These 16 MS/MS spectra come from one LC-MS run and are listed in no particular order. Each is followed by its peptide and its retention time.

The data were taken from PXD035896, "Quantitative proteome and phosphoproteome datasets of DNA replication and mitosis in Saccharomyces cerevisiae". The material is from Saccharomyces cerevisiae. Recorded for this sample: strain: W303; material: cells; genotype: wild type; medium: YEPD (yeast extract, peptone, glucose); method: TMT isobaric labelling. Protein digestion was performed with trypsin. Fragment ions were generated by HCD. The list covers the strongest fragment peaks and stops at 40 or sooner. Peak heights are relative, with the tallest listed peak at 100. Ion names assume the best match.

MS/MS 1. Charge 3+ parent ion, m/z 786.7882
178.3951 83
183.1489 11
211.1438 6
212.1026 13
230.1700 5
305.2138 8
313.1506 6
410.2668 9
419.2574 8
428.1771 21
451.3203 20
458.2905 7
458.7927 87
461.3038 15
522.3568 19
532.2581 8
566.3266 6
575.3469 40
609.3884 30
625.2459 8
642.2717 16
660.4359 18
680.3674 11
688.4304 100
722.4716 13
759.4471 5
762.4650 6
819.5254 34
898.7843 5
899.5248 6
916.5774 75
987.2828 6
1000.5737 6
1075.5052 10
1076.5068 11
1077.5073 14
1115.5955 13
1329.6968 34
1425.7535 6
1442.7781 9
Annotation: 451.3203 is y1 +K(+304.21) | 522.3568 is y2 +A | 609.3884 is y3 +S | 722.4716 is y4 +L | 819.5254 is y5 +P | 410.2668 is y5²⁺ | 916.5774 is y6 +P | 458.7927 is y6²⁺ | 461.3038 is b2 +(+304.21)-GV | 575.3469 is b3 +N | 688.4304 is b4 +L | 899.5248 is b6 +PN | 1000.5737 is b7 +T | 1115.5955 is b8 +D | 1329.6968 is b10 +VD | 1442.7781 is b11 +L | 1425.7535 is b11-NH3 | 660.4359 is a4 | 183.1489 is int(LP-CO) | 211.1438 is int(LP) | 212.1026 is int(PN) | 313.1506 is int(PNT) | 428.1771 is int(PNTD) | 642.2717 is int(PNTDVD) | 305.2138 is tag ion
Interpretation: (+304.21)-GVNLPNTDVDLPPLSAK(+304.21)
Est. probability: 99%
Retention time: 57.9 min

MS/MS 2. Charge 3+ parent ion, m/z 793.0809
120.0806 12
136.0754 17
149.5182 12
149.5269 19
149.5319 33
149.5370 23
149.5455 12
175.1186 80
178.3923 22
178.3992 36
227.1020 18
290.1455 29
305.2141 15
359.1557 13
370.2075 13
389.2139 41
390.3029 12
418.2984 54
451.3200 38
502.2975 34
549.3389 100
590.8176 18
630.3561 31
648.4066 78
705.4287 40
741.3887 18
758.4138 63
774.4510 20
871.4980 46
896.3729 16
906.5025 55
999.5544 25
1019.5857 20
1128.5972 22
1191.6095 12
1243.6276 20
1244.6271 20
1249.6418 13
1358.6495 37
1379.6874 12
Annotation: 175.1186 is y1 +R | 290.1455 is y2 +D | 389.2139 is y3 +V | 502.2975 is y4 +I | 630.3561 is y5 +Q | 758.4138 is y6 +Q | 871.4980 is y7 +L | 999.5544 is y8 +Q | 1128.5972 is y9 +E | 1243.6276 is y10 +D | 1358.6495 is y11 +D | 418.2984 is b1 +(+304.21)-I | 549.3389 is b2 +M | 648.4066 is b3 +V | 705.4287 is b4 +G | 906.5025 is b6 +SN | 1019.5857 is b7 +L | 1249.6418 is b9 +DD | 741.3887 is y6-NH3 | 774.4510 is b5-H2O | 390.3029 is a1 | 370.2075 is int(QLQ) | 305.2141 is tag ion | 1244.6271 is y10 M+1
Interpretation: (+304.21)-IMVGSNLDDEQLQQIVDR
Est. probability: 99%
Retention time: 56.8 min

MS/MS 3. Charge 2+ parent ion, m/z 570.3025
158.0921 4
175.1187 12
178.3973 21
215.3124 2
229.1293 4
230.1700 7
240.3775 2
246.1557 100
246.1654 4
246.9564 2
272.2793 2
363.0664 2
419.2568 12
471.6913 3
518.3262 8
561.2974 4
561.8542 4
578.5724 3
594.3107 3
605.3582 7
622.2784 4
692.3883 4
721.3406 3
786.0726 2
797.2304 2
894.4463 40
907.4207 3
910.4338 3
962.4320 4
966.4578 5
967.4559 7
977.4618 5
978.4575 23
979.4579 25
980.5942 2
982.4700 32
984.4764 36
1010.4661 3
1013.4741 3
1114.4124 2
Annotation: 175.1187 is y1 +R | 246.1557 is y2 +A | 622.2784 is y6 | 721.3406 is y7 +V | 419.2568 is b1 +(+304.21)-N | 518.3262 is b2 +V | 605.3582 is b3 +S | 692.3883 is b4 +S | 894.4463 is b6 +SD | 158.0921 is y1-NH3 | 229.1293 is y2-NH3 | 561.2974 is p-H2O²⁺
Interpretation: (+304.21)-NVSSSDAR
Est. probability: 99%
Retention time: 4.0 min

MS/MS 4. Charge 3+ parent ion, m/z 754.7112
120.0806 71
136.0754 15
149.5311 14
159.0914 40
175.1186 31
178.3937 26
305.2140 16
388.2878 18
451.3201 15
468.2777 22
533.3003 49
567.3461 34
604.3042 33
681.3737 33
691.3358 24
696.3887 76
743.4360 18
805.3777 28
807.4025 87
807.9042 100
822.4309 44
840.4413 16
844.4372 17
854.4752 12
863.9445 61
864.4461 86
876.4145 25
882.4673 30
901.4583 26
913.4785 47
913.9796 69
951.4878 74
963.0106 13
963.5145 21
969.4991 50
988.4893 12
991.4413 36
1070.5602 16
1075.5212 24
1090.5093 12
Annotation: 681.3737 is y3 +K(+304.21)DD | 844.4372 is y4 +Y | 901.4583 is y5 +G | 988.4893 is y6 +S | 1075.5212 is y7 +S | 468.2777 is b1 +(+304.21)-Y | 567.3461 is b2 +V | 696.3887 is b3 +E | 882.4673 is b4 +W | 969.4991 is b5 +S | 951.4878 is b5-H2O | 854.4752 is a4 | 120.0806 is immonium F | 136.0754 is immonium Y | 159.0914 is immonium W | 305.2140 is tag ion
Interpretation: (+304.21)-YVEWSFASSGYK(+304.21)DD
Est. probability: 99%
Retention time: 46.6 min

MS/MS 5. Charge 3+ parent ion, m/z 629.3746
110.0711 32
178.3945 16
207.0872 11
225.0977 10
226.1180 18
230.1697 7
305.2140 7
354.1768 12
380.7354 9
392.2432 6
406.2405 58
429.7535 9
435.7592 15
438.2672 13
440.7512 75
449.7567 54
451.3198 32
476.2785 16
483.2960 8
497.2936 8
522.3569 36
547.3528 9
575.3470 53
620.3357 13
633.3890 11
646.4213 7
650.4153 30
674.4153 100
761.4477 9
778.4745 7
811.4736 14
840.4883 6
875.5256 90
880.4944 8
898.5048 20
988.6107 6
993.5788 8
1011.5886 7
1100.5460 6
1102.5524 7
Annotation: 451.3198 is y1 +K(+304.21) | 522.3569 is y2 +A | 650.4153 is y3 +Q | 778.4745 is y4 +Q | 875.5256 is y5 +P | 438.2672 is y5²⁺ | 988.6107 is y6 +L | 476.2785 is b2 +(+304.21)-GN | 575.3470 is b3 +V | 674.4153 is b4 +V | 811.4736 is b5 +H | 406.2405 is b5²⁺ | 898.5048 is b6 +S | 449.7567 is b6²⁺ | 1011.5886 is b7 +L | 633.3890 is y3-NH3 | 761.4477 is y4-NH3 | 429.7535 is y5-NH3²⁺ | 880.4944 is b6-H2O | 440.7512 is b6-H2O²⁺ | 993.5788 is b7-H2O | 497.2936 is b7-H2O²⁺ | 547.3528 is a3 | 646.4213 is a4 | 207.0872 is int(HS-H2O) | 225.0977 is int(HS) | 226.1180 is int(PQ) | 354.1768 is int(PQQ) | 110.0711 is immonium H | 305.2140 is tag ion
Interpretation: (+304.21)-GNVVHSLPQQAK(+304.21)
Est. probability: 99%
Retention time: 10.1 min

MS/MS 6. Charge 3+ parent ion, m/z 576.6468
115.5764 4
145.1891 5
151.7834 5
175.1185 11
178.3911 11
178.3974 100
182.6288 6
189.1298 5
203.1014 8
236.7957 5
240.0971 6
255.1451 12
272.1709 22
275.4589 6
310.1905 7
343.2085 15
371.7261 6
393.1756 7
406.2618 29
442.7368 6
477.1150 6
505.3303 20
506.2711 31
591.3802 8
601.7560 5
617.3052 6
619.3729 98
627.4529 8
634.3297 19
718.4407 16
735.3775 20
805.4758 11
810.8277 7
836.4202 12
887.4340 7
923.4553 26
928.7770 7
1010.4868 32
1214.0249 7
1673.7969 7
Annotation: 175.1185 is y1 +R | 272.1709 is y2 +P | 343.2085 is y3 +A | 506.2711 is y4 +Y | 634.3297 is y5 +Q | 735.3775 is y6 +T | 836.4202 is y7 +T | 923.4553 is y8 +S | 1010.4868 is y9 +S | 406.2618 is b1 +(+304.21)-T | 505.3303 is b2 +V | 619.3729 is b3 +N | 718.4407 is b4 +V | 805.4758 is b5 +S | 255.1451 is y2-NH3 | 617.3052 is y5-NH3 | 591.3802 is a3 | 203.1014 is int(TT) | 393.1756 is int(TQY)
Interpretation: (+304.21)-TVNVSSTTQYAPR
Est. probability: 99%
Retention time: 11.1 min

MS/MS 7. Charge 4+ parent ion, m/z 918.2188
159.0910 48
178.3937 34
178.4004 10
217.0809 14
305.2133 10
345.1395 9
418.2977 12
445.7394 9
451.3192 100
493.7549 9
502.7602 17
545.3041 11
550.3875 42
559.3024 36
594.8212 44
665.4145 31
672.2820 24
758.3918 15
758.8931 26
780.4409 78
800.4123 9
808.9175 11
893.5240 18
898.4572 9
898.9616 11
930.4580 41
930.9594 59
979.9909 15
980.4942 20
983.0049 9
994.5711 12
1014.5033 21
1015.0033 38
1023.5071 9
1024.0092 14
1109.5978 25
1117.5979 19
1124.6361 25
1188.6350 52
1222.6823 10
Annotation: 451.3192 is y1 +K(+304.21) | 550.3875 is y2 +V | 665.4145 is y3 +D | 780.4409 is y4 +D | 893.5240 is y5 +L | 994.5711 is y6 +T | 1109.5978 is y7 +D | 1222.6823 is y8 +I | 418.2977 is b1 +(+304.21)-I | 445.7394 is b5²⁺ | 502.7602 is b6²⁺ +N | 1117.5979 is b7 +L | 559.3024 is b7²⁺ | 1188.6350 is b8 +A | 594.8212 is b8²⁺ | 758.3918 is b11²⁺ +PTE | 808.9175 is b12²⁺ +T | 930.4580 is b14²⁺ +QD | 979.9909 is b15²⁺ +V | 1023.5071 is b16²⁺ +S | 493.7549 is b6-H2O²⁺ | 1124.6361 is b8-CH4SO | 1014.5033 is b16-H2O²⁺ | 1015.0033 is b16-NH3²⁺ | 217.0809 is int(SE) | 345.1395 is int(TQD) | 672.2820 is int(PTETQD) | 159.0910 is immonium W | 305.2133 is tag ion | 758.8931 is b11²⁺ M+1 | 930.9594 is b14²⁺ M+1 | 980.4942 is b15²⁺ M+1 | 1024.0092 is b16²⁺ M+1
Interpretation: (+304.21)-ITM(+15.99)HSNLAPTETQDVSWSEIDTLDDVK(+304.21)
Est. probability: 99%
Retention time: 56.7 min

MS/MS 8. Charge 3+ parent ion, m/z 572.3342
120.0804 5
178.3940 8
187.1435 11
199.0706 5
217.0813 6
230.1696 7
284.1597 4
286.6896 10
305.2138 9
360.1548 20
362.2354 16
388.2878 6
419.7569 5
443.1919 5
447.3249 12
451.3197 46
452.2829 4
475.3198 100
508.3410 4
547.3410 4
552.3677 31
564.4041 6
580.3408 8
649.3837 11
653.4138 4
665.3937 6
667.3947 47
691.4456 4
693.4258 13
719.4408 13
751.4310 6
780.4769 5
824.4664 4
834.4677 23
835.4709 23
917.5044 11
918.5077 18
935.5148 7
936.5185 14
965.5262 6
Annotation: 451.3197 is y1 +K(+304.21) | 552.3677 is y2 +T | 667.3947 is y3 +D | 780.4769 is y4 +I | 362.2354 is b1 +(+304.21)-G | 475.3198 is b2 +L | 719.4408 is b4 +PF | 834.4677 is b5 +D | 935.5148 is b6 +T | 649.3837 is y3-H2O | 917.5044 is b6-H2O | 447.3249 is a2 | 691.4456 is a4 | 199.0706 is int(DT-H2O) | 217.0813 is int(DT) | 360.1548 is int(PFD) | 120.0804 is immonium F | 305.2138 is tag ion | 835.4709 is b5 M+1
Interpretation: (+304.21)-GLPFDTIDTK(+304.21)
Est. probability: 99%
Retention time: 44.1 min

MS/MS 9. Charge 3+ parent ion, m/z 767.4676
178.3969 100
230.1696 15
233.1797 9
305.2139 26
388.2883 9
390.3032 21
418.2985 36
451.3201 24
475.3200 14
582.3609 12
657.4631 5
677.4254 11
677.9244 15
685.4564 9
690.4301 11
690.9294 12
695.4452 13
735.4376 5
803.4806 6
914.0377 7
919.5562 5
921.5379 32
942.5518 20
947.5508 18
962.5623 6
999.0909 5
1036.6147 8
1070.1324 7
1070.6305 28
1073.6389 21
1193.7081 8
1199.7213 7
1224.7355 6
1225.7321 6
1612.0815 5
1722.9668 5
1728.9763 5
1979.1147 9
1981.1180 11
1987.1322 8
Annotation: 451.3201 is y1 +K(+304.21) | 582.3609 is y2 +M | 695.4452 is y3 +I | 921.5379 is y5 +PE | 677.4254 is y6²⁺ +K(+304.21) | 418.2985 is b1 +(+304.21)-I | 475.3200 is b2 +G | 685.4564 is b4 +PL | 947.5508 is b6 +FD | 690.4301 is b7²⁺ +K(+304.21) | 803.4806 is b9²⁺ +PE | 390.3032 is a1 | 657.4631 is a4 | 919.5562 is a6 | 305.2139 is tag ion | 677.9244 is y6²⁺ M+1 | 690.9294 is b7²⁺ M+1
Interpretation: (+304.21)-IGPLFDK(+304.21)PEIMK(+304.21)
Est. probability: 99%
Retention time: 60.2 min

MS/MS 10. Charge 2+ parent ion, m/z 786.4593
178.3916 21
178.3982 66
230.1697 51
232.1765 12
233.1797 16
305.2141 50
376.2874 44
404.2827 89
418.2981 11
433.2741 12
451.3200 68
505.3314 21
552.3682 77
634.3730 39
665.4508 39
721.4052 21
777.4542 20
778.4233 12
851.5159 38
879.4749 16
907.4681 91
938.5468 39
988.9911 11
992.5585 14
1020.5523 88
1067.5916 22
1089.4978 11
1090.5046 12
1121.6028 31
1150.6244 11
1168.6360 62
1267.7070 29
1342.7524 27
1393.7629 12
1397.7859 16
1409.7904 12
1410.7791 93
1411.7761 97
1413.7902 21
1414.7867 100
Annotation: 451.3200 is y1 +K(+304.21) | 552.3682 is y2 +T | 665.4508 is y3 +I | 851.5159 is y5 +GE | 938.5468 is y6 +S | 1067.5916 is y7 +E | 1168.6360 is y8 +T | 404.2827 is b1 +(+304.21)-V | 505.3314 is b2 +T | 634.3730 is b3 +E | 721.4052 is b4 +S | 778.4233 is b5 +G | 907.4681 is b6 +E | 1020.5523 is b7 +I | 1121.6028 is b8 +T | 1150.6244 is y8-H2O | 376.2874 is a1 | 879.4749 is a6 | 992.5585 is a7 | 777.4542 is p-H2O²⁺ | 305.2141 is tag ion
Interpretation: (+304.21)-VTESGEITK(+304.21)
Est. probability: 99%
Retention time: 12.3 min

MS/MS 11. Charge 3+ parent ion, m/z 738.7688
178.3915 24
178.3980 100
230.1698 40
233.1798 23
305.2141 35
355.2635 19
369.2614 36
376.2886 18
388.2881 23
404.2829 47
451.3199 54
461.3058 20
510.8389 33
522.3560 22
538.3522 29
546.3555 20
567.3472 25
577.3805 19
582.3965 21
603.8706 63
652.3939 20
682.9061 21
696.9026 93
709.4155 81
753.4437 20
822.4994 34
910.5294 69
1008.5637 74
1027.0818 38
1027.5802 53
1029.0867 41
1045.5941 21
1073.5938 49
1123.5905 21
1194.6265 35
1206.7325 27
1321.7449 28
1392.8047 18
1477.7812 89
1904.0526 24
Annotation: 451.3199 is y1 +K(+304.21) | 538.3522 is y2 +S | 652.3939 is y3 +N | 709.4155 is y4 +G | 822.4994 is y5 +L | 1008.5637 is y7 +GE | 1123.5905 is y8 +D | 1194.6265 is y9 +A | 1477.7812 is y12 +PSV | 369.2614 is b1²⁺ +(+304.21)-K(+304.21) | 461.3058 is b3²⁺ +PS | 510.8389 is b4²⁺ +V | 546.3555 is b5²⁺ +A | 1206.7325 is b6 +D | 603.8706 is b6²⁺ | 1392.8047 is b8 +GE | 696.9026 is b8²⁺ | 753.4437 is b9²⁺ +L | 305.2141 is tag ion
Interpretation: (+304.21)-K(+304.21)PSVADGELGNSK(+304.21)
Est. probability: 99%
Retention time: 14.9 min

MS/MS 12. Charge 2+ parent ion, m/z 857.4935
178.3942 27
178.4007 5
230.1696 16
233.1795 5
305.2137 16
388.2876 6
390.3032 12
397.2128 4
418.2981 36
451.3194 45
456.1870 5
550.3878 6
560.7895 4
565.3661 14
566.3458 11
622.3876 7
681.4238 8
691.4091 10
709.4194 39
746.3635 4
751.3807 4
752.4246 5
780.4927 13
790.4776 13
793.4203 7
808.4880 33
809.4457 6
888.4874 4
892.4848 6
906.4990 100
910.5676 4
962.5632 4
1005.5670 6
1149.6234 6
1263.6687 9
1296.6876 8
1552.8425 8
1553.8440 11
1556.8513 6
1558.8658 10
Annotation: 451.3194 is y1 +K(+304.21) | 566.3458 is y2 +D | 752.4246 is y3 +W | 809.4457 is y4 +G | 906.4990 is y5 +P | 1005.5670 is y6 +V | 1149.6234 is y8 +GS | 1296.6876 is y9 +F | 418.2981 is b1 +(+304.21)-L | 565.3661 is b2 +F | 622.3876 is b3 +G | 709.4194 is b4 +S | 808.4880 is b5 +V | 962.5632 is b7 +PG | 1263.6687 is b9 +WD | 888.4874 is y5-H2O | 691.4091 is b4-H2O | 790.4776 is b5-H2O | 390.3032 is a1 | 681.4238 is a4 | 780.4927 is a5 | 456.1870 is int(PGWD) | 305.2137 is tag ion
Interpretation: (+304.21)-LFGSVPGWDK(+304.21)
Est. probability: 99%
Retention time: 57.6 min

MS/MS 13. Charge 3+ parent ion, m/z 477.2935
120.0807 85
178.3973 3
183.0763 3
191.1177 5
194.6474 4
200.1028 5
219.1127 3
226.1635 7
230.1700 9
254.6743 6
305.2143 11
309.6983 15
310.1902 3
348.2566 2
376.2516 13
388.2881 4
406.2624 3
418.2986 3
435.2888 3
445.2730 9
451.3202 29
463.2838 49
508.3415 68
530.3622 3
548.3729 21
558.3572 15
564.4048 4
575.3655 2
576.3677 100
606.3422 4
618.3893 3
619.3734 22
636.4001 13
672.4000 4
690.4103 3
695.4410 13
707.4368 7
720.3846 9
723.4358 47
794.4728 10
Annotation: 451.3202 is y1 +K(+304.21) | 226.1635 is y1²⁺ | 508.3415 is y2 +G | 254.6743 is y2²⁺ | 636.4001 is y3 +Q | 707.4368 is y4 +A | 376.2516 is b1 +(+304.21)-A | 463.2838 is b2 +S | 576.3677 is b3 +L | 723.4358 is b4 +F | 794.4728 is b5 +A | 618.3893 is y3-H2O | 619.3734 is y3-NH3 | 310.1902 is y3-NH3²⁺ | 690.4103 is y4-NH3 | 445.2730 is b2-H2O | 558.3572 is b3-H2O | 348.2566 is a1 | 435.2888 is a2 | 548.3729 is a3 | 695.4410 is a4 | 191.1177 is int(FA-CO) | 200.1028 is int(AQ) | 219.1127 is int(FA) | 120.0807 is immonium F | 305.2143 is tag ion
Interpretation: (+304.21)-ASLFAQGK(+304.21)
Est. probability: 99%
Retention time: 23.8 min

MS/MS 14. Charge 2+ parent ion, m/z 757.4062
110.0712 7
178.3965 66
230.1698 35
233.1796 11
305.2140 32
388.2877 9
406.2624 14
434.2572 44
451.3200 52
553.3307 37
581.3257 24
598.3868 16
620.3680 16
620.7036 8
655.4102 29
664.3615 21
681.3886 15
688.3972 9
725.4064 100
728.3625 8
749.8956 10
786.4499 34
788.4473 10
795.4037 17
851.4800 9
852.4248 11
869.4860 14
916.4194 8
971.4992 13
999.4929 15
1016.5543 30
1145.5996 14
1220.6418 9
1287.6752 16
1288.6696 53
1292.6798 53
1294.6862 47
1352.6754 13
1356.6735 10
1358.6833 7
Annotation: 451.3200 is y1 +K(+304.21) | 598.3868 is y2 +F | 655.4102 is y3 +G | 786.4499 is y4 +M | 434.2572 is b1 +(+304.21)-E | 581.3257 is b2 +F | 728.3625 is b3 +M(+15.99) | 916.4194 is b5 +MG | 869.4860 is y5-CH4SO | 1016.5543 is y6-CH4SO | 664.3615 is b3-CH4SO | 795.4037 is b4-CH4SO | 852.4248 is b5-CH4SO | 999.4929 is b6-CH4SO | 406.2624 is a1 | 553.3307 is a2 | 725.4064 is p-CH4SO²⁺ | 305.2140 is tag ion
Interpretation: (+304.21)-EFM(+15.99)MGFK(+304.21)
Est. probability: 99%
Retention time: 35.2 min

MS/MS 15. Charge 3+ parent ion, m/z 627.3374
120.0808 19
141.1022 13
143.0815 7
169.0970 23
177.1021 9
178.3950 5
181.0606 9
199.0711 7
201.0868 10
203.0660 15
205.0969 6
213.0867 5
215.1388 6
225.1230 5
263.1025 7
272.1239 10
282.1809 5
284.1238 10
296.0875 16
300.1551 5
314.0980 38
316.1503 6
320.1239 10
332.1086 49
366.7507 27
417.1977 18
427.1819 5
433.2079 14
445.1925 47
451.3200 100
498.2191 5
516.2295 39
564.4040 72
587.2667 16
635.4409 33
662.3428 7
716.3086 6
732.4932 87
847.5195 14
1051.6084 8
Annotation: 451.3200 is y1 +K(+304.21) | 564.4040 is y2 +L | 635.4409 is y3 +A | 732.4932 is y4 +P | 366.7507 is y4²⁺ | 847.5195 is y5 +D | 1051.6084 is y7 +GF | 332.1086 is b3 +(+42.01)-SSD | 445.1925 is b4 +L | 516.2295 is b5 +A | 587.2667 is b6 +A | 716.3086 is b7 +E | 199.0711 is b2-H2O | 314.0980 is b3-H2O | 427.1819 is b4-H2O | 498.2191 is b5-H2O | 417.1977 is a4 | 141.1022 is int(PA-CO) | 143.0815 is int(AA) | 169.0970 is int(PA) | 177.1021 is int(GF-CO) | 201.0868 is int(AE) | 203.0660 is int(SD) | 205.0969 is int(GF) | 213.0867 is int(DP) | 263.1025 is int(FD) | 272.1239 is int(AAE) | 282.1809 is int(PAL) | 284.1238 is int(DPA) | 300.1551 is int(DLA) | 316.1503 is int(SDL) | 320.1239 is int(GFD) | 433.2079 is int(LGFD) | 120.0808 is immonium F
Interpretation: (+42.01)-SSDLAAELGFDPALK(+304.21)
Est. probability: 99%
Retention time: 70.9 min

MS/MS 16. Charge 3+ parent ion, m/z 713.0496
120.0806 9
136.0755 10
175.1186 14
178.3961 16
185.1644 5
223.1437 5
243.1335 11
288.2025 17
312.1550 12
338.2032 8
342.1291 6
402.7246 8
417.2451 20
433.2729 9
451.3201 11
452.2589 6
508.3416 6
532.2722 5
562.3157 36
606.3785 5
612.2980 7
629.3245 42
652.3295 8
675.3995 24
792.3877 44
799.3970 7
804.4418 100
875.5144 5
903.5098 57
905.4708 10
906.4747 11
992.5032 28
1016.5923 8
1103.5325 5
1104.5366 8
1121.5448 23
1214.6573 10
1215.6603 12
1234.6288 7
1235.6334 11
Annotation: 175.1186 is y1 +R | 288.2025 is y2 +L | 417.2451 is y3 +E | 532.2722 is y4 +D | 629.3245 is y5 +P | 792.3877 is y6 +Y | 905.4708 is y7 +I | 992.5032 is y8 +S | 1121.5448 is y9 +E | 1234.6288 is y10 +L | 433.2729 is b1 +(+304.21)-Q | 562.3157 is b2 +E | 675.3995 is b3 +L | 804.4418 is b4 +E | 903.5098 is b5 +V | 1016.5923 is b6 +L | 612.2980 is y5-NH3 | 1103.5325 is y9-H2O | 1214.6573 is b8-H2O | 875.5144 is a5 | 243.1335 is int(EL) | 342.1291 is int(PDE) | 136.0755 is immonium Y | 906.4747 is y7 M+1 | 1215.6603 is b8-H2O M+1 | 1235.6334 is y10 M+1
Interpretation: (+304.21)-QELEVLESIYPDELR
Est. probability: 99%
Retention time: 70.0 min